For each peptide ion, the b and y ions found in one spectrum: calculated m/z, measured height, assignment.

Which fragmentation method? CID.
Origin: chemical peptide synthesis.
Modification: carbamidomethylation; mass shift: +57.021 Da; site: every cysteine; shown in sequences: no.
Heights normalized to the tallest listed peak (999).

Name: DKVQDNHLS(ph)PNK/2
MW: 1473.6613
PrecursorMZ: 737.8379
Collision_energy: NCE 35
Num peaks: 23
244.129 10 b2
261.156 20 y2
343.198 50 b3
358.208 150 y3
445.200 50 y7^2
471.256 30 b4
525.207 90 y4
559.237 20 b9^2
586.283 260 b5
607.764 40 b10^2
616.277 100 y10^2
638.291 30 y5
664.785 80 b11^2
680.324 999 y11^2
700.326 30 b6
775.350 40 y6
837.385 50 b7
889.393 190 y7
950.469 140 b8
1004.420 50 y8
1117.467 40 b9
1214.520 20 b10
1231.547 50 y10

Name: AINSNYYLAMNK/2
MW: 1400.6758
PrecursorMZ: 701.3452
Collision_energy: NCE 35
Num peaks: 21
261.156 270 y2
299.171 130 b3
386.203 70 b4
392.196 599 y3
463.233 879 y4
500.246 190 b5
508.747 10 y8^2
576.317 509 y5
609.285 999 y10^2
663.310 340 b6
665.827 60 y11^2
739.381 729 y6
826.373 190 b7
902.444 559 y7
939.457 320 b8
1010.494 410 b9
1016.487 350 y8
1103.519 410 y9
1141.535 410 b10
1217.562 699 y10
1255.578 130 b11

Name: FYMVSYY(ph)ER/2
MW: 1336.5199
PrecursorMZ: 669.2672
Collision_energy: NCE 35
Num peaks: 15
304.162 10 y2
311.139 290 b2
442.180 330 b3
514.201 110 y7^2
541.248 260 b4
547.191 150 y3
595.733 30 y8^2
628.280 80 b5
710.255 230 y4
791.343 40 b6
797.287 999 y5
896.355 460 y6
1027.396 460 y7
1034.373 10 b7
1163.416 10 b8

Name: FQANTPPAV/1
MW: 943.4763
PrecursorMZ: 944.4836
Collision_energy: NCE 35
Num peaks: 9
286.176 30 y3
383.229 999 y4
461.214 10 b4
484.277 100 y5
562.262 50 b5
598.320 30 y6
659.315 20 b6
669.357 60 y7
827.405 130 b8

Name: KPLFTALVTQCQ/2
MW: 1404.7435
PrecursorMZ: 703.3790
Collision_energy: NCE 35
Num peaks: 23
226.155 20 b2
307.107 320 y2
339.239 20 b3
435.166 80 y3
435.776 30 b8^2
486.307 90 b4
536.213 460 y4
550.329 40 b10^2
587.355 90 b5
630.344 170 b11^2
635.282 240 y5
658.392 160 b6
748.366 110 y6
771.476 330 b7
819.403 80 y7
870.545 999 b8
920.451 90 y8
971.592 300 b9
1067.519 30 y9
1099.651 410 b10
1180.603 20 y10
1259.682 260 b11
1277.656 20 y11

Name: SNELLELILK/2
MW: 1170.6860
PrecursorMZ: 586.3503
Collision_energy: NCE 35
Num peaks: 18
202.082 210 b2
260.197 150 y2
331.125 260 b3
373.281 170 y3
421.292 10 y7^2
444.209 280 b4
485.813 30 y8^2
486.365 280 y4
542.834 50 y9^2
557.293 270 b5
615.408 609 y5
686.336 120 b6
728.492 999 y6
799.420 100 b7
841.576 539 y7
912.504 220 b8
970.618 430 y8
1025.588 150 b9

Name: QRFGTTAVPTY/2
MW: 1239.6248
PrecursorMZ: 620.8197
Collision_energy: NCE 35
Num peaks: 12
182.081 10 y1
283.129 60 y2
380.182 669 y3
381.698 80 b7^2
431.233 10 b8^2
479.250 70 y4
530.283 140 b10^2
590.305 10 b5
691.352 10 b6
762.389 40 b7
861.458 999 b8
1059.558 20 b10

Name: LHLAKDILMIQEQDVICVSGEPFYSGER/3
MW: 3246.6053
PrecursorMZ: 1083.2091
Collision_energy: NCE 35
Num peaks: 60
361.183 20 y3
364.234 10 b3
435.271 10 b4
448.215 70 y4
563.366 10 b5
564.751 20 y10^2
574.847 20 b10^2
611.278 80 y5
614.286 10 y11^2
638.876 30 b11^2
678.393 10 b6
694.301 40 y12^2
703.397 30 b12^2
750.843 20 y13^2
758.347 30 y6
767.427 30 b13^2
791.477 70 b7
800.377 40 y14^2
824.940 70 b14^2
855.400 879 y7
857.891 90 y15^2
874.474 380 b15^2
904.561 100 b8
921.920 50 y16^2
931.016 470 b16^2
984.442 120 y8
986.441 60 y17^2
1011.032 230 b17^2
1035.602 190 b9
1041.464 380 y9
1050.471 90 y18^2
1060.566 579 b18^2
1104.082 110 b19^2
1128.496 559 y10
1132.593 80 b20^2
1148.686 230 b10
1172.533 40 y20^2
1197.114 999 b21^2
1227.564 190 y11
1245.640 40 b22^2
1276.745 70 b11
1285.617 20 y22^2
1319.174 70 b23^2
1387.595 370 y12
1400.706 210 b24^2
1405.787 40 b12
1407.178 40 y24^2
1442.696 20 y25^2
1444.222 50 b25^2
1472.733 30 b26^2
1499.238 80 y26^2
1500.679 210 y13
1533.846 10 b13
1537.254 80 b27^2
1599.747 40 y14
1648.873 20 b14
1747.941 40 b15
1842.833 10 y16
1861.025 20 b16
1971.875 10 y17

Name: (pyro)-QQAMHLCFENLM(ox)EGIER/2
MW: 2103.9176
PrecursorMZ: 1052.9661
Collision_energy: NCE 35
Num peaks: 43
304.162 20 y2
311.135 50 b3
417.246 30 y3
442.175 30 b4
474.267 300 y4
489.240 10 y8^2
500.212 10 b8^2
553.761 10 y9^2
579.234 819 b5
603.310 150 y5
621.755 20 b10^2
627.295 30 y10^2
678.297 20 b11^2
692.318 569 b6
707.310 60 y11^2
750.345 180 y6
751.815 50 b12^2
763.853 20 y12^2
816.336 30 b13^2
832.382 649 y13^2
844.847 440 b14^2
852.349 400 b7
863.429 140 y7
897.902 130 y14^2
901.389 110 b15^2
933.421 160 y15^2
965.910 50 b16^2
977.472 360 y8
997.450 50 y16^2
999.418 290 b8
1106.515 390 y9
1128.460 410 b9
1242.503 230 b10
1253.583 410 y10
1355.587 320 b11
1413.614 999 y11
1502.623 100 b12
1526.698 539 y12
1631.665 150 b13
1663.757 80 y13
1688.687 30 b14
1801.771 50 b15
1930.813 110 b16

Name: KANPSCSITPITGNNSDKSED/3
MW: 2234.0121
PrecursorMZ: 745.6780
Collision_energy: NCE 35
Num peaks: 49
263.087 30 y2
297.124 30 y5^2
314.182 50 b3
329.652 10 b6^2
350.119 60 y3
373.169 20 b7^2
397.662 10 y7^2
411.235 10 b4
429.711 70 b8^2
454.683 20 y8^2
478.214 40 y4
480.234 470 b9^2
483.194 50 y9^2
498.267 70 b5
528.761 70 b10^2
533.718 140 y10^2
585.303 250 b11^2
590.260 20 y11^2
593.241 60 y5
635.827 390 b12^2
638.786 480 y12^2
658.298 130 b6
664.337 80 b13^2
680.273 270 y6
689.310 180 y13^2
721.359 90 b14^2
778.380 140 b15^2
789.368 30 y15^2
794.316 60 y7
821.896 100 b16^2
858.414 230 b8
869.383 10 y16^2
879.410 200 b17^2
908.359 70 y8
912.899 20 y17^2
943.457 999 b18^2
959.461 599 b9
961.426 150 y18^2
965.381 180 y9
986.973 849 b19^2
1018.447 20 y19^2
1051.495 849 b20^2
1053.966 50 y20^2
1066.428 140 y10
1169.598 110 b11
1179.512 10 y11
1270.646 20 b12
1276.565 130 y12
1377.613 30 y13

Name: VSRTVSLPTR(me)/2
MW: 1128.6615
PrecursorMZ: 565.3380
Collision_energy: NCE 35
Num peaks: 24
187.108 10 b2
189.135 210 y1
272.166 10 b5^2
290.182 20 y2
294.179 10 y5^2
315.682 30 b6^2
343.209 140 b3
387.235 230 y3
394.237 20 y7^2
420.751 20 b8^2
444.257 60 b4
471.274 40 b9^2
472.288 180 y8^2
500.319 150 y4
515.804 170 y9^2
543.325 999 b5
587.351 300 y5
630.357 60 b6
686.420 200 y6
743.441 539 b7
787.467 519 y7
840.494 20 b8
941.541 380 b9
943.568 10 y8

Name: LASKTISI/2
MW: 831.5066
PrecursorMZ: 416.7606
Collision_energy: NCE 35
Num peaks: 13
132.102 50 y1
185.128 340 b2
219.134 130 y2
272.160 20 b3
351.213 30 b7^2
360.219 10 y7^2
400.255 10 b4
501.303 10 b5
561.361 30 y5
614.387 120 b6
648.393 999 y6
701.419 180 b7
719.430 120 y7